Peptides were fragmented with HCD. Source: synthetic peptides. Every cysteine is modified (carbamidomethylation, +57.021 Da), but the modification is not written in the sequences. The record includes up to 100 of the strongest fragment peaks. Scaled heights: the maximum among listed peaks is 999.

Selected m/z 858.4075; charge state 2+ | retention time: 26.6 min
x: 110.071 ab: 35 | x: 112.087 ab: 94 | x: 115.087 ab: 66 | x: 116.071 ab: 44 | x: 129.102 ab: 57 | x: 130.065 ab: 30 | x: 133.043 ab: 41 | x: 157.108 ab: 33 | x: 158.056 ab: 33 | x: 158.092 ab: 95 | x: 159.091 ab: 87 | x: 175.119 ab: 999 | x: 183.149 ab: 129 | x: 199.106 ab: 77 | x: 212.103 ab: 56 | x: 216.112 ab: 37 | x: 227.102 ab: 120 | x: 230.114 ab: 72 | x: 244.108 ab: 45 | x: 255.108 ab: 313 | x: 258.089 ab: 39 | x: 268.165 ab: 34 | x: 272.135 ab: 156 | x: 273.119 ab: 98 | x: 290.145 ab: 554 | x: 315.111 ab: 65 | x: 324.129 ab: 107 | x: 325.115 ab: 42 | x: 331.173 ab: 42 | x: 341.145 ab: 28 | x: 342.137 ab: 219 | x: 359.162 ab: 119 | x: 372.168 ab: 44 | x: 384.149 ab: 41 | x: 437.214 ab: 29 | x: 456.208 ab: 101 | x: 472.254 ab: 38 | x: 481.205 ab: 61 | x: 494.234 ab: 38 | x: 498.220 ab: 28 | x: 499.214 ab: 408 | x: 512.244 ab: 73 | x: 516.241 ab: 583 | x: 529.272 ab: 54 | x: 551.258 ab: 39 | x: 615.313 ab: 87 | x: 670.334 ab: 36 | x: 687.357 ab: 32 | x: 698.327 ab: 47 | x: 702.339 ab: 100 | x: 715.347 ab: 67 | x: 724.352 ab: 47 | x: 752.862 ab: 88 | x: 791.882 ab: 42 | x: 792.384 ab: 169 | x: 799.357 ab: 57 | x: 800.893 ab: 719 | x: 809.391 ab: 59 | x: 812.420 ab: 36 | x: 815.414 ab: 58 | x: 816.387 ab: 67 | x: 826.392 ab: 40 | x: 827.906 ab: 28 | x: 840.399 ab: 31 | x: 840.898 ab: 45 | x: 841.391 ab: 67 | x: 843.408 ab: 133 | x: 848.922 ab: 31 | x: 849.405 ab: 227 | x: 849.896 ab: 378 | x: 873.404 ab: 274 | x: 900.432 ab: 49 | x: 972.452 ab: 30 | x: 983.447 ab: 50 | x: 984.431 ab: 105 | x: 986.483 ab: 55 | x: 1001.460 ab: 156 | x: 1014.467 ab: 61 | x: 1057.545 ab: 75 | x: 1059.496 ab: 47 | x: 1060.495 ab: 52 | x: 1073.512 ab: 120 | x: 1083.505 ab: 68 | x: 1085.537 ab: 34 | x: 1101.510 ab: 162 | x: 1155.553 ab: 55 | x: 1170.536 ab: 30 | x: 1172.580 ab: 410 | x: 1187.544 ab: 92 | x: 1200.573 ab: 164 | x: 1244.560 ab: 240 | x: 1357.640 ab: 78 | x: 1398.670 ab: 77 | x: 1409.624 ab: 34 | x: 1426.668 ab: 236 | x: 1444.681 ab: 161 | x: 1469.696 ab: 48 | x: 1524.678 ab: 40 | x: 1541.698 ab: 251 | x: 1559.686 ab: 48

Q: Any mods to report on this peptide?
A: No, none.

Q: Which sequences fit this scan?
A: {"DRSLGWQGNSVPEDR": "near certain"}

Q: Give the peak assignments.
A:
imm. R-NH3: 112.087
y(1)-H2O+: 157.108
y(1)-NH3+: 158.092
imm. W: 159.091
y(1)+: 175.119
int(PE-CO): 199.106
int(GW-CO): 216.112
int(PE): 227.102
int(GW): 244.108
b(2)-NH3+: 255.108
b(2)+: 272.135
y(2)-NH3+: 273.119
y(2)+: 290.145
a(3)+: 331.173
b(3)-NH3+: 342.137
int(GWQ): 372.168
b(4)+: 472.254
y(4)-NH3+: 499.214
b(5)-NH3+: 512.244
y(4)+: 516.241
b(5)+: 529.272
b(10)++: 551.258
y(5)+: 615.313
a(6)+: 687.357
b(6)-NH3+: 698.327
y(6)+: 702.339
b(6)+: 715.347
y(14)-H2O++: 791.882
y(14)-NH3++: 792.384
y(7)-NH3+: 799.357
y(14)++: 800.893
a(7)+: 815.414
y(7)+: 816.387
b(7)-NH3+: 826.392
b(7)+: 843.408
precursor-H2O++: 849.405
precursor-NH3++: 849.896
y(8)+: 873.404
b(8)+: 900.432
y(9)-H2O+: 983.447
y(9)-NH3+: 984.431
a(9)+: 986.483
y(9)+: 1001.460
b(9)+: 1014.467
a(10)+: 1073.512
b(10)-H2O+: 1083.505
b(10)+: 1101.510
a(11)+: 1172.580
y(10)+: 1187.544
b(11)+: 1200.573
y(11)+: 1244.560
y(12)+: 1357.640
a(13)+: 1398.670
b(13)+: 1426.668
y(13)+: 1444.681
b(14)-NH3+: 1524.678
b(14)+: 1541.698

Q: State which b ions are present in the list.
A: b2, b4, b5, b6, b7, b8, b9, b10, b11, b13 and b14.

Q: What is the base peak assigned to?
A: Ion y(1)+ is the peak at m/z 175.119: the last residue (R), charge 1+.

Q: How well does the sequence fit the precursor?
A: Compared with the calculated m/z (858.4084), the error amounts to -1.1 ppm.